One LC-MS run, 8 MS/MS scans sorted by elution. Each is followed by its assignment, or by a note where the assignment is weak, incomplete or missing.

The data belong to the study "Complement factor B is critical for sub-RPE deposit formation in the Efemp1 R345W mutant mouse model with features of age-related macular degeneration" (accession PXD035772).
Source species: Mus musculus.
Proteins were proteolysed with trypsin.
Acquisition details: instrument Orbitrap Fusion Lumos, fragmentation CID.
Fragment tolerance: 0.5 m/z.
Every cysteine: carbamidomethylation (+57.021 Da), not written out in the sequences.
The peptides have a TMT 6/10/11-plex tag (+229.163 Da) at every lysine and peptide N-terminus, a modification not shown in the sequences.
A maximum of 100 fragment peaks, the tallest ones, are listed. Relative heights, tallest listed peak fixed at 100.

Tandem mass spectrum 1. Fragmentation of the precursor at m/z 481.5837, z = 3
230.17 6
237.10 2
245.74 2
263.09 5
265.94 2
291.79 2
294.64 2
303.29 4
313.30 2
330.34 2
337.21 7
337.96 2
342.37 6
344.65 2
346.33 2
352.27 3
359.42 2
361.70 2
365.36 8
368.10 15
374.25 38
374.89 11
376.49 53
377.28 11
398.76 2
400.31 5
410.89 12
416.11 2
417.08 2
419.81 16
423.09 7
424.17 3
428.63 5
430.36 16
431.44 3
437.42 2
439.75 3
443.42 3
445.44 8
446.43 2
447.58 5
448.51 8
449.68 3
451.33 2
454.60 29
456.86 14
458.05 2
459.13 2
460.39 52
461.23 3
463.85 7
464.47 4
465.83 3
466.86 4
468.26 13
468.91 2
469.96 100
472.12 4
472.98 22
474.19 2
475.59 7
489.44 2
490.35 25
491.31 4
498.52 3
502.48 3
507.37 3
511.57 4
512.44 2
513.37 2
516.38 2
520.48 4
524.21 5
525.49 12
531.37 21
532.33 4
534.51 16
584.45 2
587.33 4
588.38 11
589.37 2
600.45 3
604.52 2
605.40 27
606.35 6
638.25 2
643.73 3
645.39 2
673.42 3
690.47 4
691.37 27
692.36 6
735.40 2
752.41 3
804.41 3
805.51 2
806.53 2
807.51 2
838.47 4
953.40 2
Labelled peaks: y1 or y4^2 (376.49) | b5-H2O^2 (410.89) | b5^2 (419.81) | b2 (430.36) | b2+i (431.44) | y5^2 (456.86) | b6-H2O^2 (468.26) | y2 (490.35) | y2+i (491.31) | y6^2 (507.37) | b3-H2O (513.37) | b7-H2O^2 (525.49) | b3 (531.37) | b3+i (532.33) | b7^2 (534.51) | y3-H2O (587.33) | y3-NH3 (588.38) | y3-NH3+i (589.37) | y3 (605.40) | y3+i (606.35) | b4-H2O (673.42) | b4 (691.37) | b4+i (692.36) | y4 (752.41) | b5 (838.47) | b6 (953.40)
Candidates, best first:
1. TVTCM[Oxidation]DNK (confidence 0.99)
Monoisotopic mass: 1441.7311 Da; Cleavages seen: 6 of 7

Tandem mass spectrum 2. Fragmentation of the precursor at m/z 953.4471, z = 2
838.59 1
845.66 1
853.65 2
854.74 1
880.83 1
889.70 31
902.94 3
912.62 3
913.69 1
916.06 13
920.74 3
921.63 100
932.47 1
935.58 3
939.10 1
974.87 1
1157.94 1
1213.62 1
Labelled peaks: no ion series assigned
Candidates, best first:
1. M[Oxidation]TQSPSSM[Oxidation]YASLGER (confidence 0.60)

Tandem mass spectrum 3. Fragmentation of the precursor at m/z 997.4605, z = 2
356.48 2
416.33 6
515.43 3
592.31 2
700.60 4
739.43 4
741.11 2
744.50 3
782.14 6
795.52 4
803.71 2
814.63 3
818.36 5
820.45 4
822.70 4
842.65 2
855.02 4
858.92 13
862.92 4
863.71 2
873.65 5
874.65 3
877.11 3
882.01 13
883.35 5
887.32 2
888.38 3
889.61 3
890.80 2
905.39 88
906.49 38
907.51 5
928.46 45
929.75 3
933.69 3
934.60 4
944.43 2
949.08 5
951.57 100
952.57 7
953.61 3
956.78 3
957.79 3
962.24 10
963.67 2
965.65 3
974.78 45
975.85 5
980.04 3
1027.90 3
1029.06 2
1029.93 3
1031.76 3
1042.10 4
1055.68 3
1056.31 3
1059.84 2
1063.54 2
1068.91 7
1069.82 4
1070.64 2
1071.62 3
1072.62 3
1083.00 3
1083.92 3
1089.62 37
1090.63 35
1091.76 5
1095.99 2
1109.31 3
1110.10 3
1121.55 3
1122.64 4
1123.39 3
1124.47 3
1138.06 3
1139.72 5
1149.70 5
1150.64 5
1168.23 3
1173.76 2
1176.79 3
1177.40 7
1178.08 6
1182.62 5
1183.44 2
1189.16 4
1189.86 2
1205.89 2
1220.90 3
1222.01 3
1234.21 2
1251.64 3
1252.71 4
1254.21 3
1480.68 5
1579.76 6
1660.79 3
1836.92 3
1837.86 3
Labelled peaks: b2 (416.33) | b3 (515.43) | b5 (744.50) | b6 (873.65) | b6+i (874.65) | y7 (905.39) | y7+i (906.49) | b7 (974.78) | b7+i (975.85) | b8-H2O (1071.62) | b8-NH3 (1072.62) | b8 (1089.62) | y9 (1121.55)
Candidates, best first:
1. ADVTQETDPLCAECR (confidence 0.90)
Monoisotopic mass: 1992.9084 Da; Cleavages seen: 6 of 14

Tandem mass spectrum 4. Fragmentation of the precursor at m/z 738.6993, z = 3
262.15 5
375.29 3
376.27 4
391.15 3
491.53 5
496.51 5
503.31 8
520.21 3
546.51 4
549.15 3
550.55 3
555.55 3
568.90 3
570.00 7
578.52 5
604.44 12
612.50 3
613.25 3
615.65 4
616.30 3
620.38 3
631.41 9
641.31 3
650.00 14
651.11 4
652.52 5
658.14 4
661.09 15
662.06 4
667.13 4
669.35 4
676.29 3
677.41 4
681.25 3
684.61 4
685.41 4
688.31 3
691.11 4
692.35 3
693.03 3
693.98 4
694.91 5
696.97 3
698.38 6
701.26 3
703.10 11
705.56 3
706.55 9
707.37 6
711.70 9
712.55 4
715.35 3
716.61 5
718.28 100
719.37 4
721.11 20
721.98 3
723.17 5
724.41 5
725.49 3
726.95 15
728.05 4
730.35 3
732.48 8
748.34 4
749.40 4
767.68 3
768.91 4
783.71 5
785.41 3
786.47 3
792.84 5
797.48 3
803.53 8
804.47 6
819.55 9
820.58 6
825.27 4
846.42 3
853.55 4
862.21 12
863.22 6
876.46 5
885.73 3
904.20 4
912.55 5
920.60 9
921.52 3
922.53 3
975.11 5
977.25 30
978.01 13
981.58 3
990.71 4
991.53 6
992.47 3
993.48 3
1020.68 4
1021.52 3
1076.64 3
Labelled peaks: y2 (262.15) | y3 (375.29) | y4 (503.31) | b4 (620.38) | y5 (631.41) | b9^2 (650.00) | b10^2 (706.55) | y6 (732.48) | y7 (803.53) | y15^2 (862.21) | b14^2 (920.60) | b15^2 (977.25) | b7 (991.53) | b7+i (992.47) | y9 (1076.64)
Candidates, best first:
1. VYGAQNEM[Oxidation]CLATQQLSR (confidence 0.90)
Monoisotopic mass: 2213.0772 Da; Cleavages seen: 11 of 16

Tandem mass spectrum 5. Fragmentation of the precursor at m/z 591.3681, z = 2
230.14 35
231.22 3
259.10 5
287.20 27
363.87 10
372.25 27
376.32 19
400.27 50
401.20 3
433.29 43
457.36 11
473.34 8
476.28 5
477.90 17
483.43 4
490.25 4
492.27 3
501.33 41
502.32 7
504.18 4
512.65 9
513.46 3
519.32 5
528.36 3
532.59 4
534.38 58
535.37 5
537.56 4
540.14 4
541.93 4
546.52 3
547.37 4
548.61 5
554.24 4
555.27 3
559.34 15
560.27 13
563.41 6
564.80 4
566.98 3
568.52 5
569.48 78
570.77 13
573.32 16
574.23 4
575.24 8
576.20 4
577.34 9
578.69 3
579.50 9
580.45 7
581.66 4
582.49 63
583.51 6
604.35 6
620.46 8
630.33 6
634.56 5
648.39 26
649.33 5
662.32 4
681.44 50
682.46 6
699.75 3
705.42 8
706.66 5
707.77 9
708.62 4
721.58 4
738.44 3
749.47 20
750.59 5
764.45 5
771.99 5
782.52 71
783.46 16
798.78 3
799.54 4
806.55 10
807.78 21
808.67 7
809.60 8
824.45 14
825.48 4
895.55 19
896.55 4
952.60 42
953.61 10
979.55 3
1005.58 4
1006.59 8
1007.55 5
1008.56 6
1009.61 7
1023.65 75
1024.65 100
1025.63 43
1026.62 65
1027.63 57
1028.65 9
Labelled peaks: b1 (287.20) | a2 (372.25) | y1 (376.32) | b2 (400.27) | b2+i (401.20) | y2 (433.29) | a3 (473.34) | b3 (501.33) | b3+i (502.32) | y3 (534.38) | y3+i (535.37) | p-H2O^2 (582.49) | b4-H2O (630.33) | b4 (648.39) | b4+i (649.33) | y4 (681.44) | y4+i (682.46) | b5 (749.47) | b5+i (750.59) | y5-H2O (764.45) | y5 (782.52) | y5+i (783.46) | b6 (806.55) | y6 (895.55) | y6+i (896.55)
Candidates, best first:
1. GLTFTGK (confidence 0.99)
Monoisotopic mass: 1180.7222 Da; Cleavages seen: 6 of 6

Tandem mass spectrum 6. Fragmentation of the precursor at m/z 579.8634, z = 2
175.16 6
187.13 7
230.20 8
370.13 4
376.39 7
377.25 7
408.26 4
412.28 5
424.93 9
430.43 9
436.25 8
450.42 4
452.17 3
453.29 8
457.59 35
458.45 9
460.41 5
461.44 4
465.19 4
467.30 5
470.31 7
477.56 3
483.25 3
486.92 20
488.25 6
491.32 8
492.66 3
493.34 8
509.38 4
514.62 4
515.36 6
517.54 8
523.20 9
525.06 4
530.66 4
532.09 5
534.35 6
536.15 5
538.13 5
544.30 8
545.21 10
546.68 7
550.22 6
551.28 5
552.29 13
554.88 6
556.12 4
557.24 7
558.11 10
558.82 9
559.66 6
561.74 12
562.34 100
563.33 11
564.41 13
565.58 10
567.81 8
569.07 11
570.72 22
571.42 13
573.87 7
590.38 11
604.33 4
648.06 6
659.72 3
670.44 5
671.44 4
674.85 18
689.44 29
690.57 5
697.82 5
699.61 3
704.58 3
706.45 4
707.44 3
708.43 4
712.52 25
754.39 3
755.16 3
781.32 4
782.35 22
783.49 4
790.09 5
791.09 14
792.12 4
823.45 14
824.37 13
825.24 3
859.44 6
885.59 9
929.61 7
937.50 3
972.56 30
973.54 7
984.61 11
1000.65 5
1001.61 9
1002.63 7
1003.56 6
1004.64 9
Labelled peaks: y1 (175.16) | b1 (377.25) | y4-NH3 (453.29) | y4 (470.31) | b2 (491.32) | a3 (562.34) | p-H2O^2 (570.72) | b3 (590.38) | b4 (689.44) | b4+i (690.57) | y7 (782.35) | y7+i (783.49) | b6 (885.59) | b7 (984.61)
Candidates, best first:
1. FNVVPVVR (confidence 0.95)
Monoisotopic mass: 1157.7124 Da; Cleavages seen: 6 of 7

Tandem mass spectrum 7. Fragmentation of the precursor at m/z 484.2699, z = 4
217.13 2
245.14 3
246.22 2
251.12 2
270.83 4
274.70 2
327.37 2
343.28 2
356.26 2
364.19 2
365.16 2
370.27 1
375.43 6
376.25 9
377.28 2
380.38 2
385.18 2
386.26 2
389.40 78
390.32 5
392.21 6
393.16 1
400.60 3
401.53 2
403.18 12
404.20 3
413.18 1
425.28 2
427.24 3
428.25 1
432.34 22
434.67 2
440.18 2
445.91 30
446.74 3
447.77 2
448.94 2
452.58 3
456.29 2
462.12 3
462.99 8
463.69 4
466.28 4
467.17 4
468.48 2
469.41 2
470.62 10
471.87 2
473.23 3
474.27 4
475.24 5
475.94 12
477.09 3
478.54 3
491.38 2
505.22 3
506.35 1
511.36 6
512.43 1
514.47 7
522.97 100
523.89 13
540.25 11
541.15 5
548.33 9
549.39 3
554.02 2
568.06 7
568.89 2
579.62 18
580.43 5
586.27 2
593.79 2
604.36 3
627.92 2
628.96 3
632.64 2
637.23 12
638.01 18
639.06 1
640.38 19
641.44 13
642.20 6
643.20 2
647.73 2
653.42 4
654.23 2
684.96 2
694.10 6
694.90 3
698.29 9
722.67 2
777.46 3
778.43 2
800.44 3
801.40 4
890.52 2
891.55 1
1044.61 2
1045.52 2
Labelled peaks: b1 (343.28) | b5^2 (389.40) | y3 (403.18) | y3+i (404.20) | y10^3 (432.34) | b2 (440.18) | b6^2 (445.91) | y7^2 (474.27) | b3 (511.36) | b3+i (512.43) | y8^2 (522.97) | y4 (540.25) | y4+i (541.15) | y9^2 (579.62) | b4 (640.38) | y5 (653.42) | y5+i (654.23) | b10^2 (698.29) | b5 (777.46) | y6 (800.44) | b6 (890.52) | b6+i (891.55)
Candidates, best first:
1. LPAEHIPFFLHNNR (confidence 0.99)
Monoisotopic mass: 1933.0525 Da; Cleavages seen: 11 of 13

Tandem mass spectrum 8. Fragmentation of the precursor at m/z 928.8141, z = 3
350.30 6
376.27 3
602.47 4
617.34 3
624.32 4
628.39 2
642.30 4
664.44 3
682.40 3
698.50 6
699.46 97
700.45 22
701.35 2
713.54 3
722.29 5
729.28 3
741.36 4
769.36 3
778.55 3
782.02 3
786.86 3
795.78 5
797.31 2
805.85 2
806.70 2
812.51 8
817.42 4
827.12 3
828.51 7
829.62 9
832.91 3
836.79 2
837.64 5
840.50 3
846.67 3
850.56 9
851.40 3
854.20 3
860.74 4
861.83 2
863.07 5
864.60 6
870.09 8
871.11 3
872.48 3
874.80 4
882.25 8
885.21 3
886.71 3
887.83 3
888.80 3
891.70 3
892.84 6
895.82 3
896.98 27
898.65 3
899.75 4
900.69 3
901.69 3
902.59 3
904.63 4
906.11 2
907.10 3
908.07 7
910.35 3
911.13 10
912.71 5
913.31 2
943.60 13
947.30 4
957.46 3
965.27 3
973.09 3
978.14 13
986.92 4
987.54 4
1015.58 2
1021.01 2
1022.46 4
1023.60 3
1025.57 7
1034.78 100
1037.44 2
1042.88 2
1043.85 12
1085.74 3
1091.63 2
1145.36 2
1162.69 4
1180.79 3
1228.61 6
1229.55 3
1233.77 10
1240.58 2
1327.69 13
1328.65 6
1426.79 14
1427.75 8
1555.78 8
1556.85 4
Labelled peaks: y1 (376.27) | y3 (602.47) | y4-NH3 (682.40) | y4 (699.46) | y4+i (700.45) | y5 (812.51) | b16^2 (850.56) | b18^2 (943.60) | b8 (957.46) | b19-H2O^2 (978.14) | b20-H2O^2 (1034.78) | b20^2 (1043.85) | b11 (1228.61) | b11+i (1229.55) | b12 (1327.69) | b12+i (1328.65) | b13 (1426.79) | b13+i (1427.75) | b14 (1555.78)
Candidates, best first:
1. GQGGAEVEGDVVVEGSGESLPPEK (confidence 0.99)
Monoisotopic mass: 2783.4231 Da; Cleavages seen: 11 of 23